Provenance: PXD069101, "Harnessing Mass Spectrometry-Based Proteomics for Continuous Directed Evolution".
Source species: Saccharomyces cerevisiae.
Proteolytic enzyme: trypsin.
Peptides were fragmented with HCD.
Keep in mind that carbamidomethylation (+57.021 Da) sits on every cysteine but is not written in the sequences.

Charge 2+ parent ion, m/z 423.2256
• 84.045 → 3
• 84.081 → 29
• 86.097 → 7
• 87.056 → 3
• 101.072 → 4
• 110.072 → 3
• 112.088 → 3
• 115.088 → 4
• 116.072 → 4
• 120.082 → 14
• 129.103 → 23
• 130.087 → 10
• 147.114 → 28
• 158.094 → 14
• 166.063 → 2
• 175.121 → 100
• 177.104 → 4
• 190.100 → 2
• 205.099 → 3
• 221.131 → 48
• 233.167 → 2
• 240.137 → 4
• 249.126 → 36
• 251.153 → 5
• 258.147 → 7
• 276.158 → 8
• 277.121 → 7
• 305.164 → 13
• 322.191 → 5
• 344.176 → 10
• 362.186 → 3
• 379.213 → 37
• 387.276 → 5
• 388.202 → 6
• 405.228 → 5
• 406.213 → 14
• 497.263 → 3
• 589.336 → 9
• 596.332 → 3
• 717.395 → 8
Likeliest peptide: EAAAVAEGK
Chance of being right: 55%
Neutral mass: 844.437 Da
Identified fragments: immonium K-NH3 84.081 | y1 147.114 | y1-H2O 129.103 | y1-NH3 130.087 | immonium E-H2O 84.045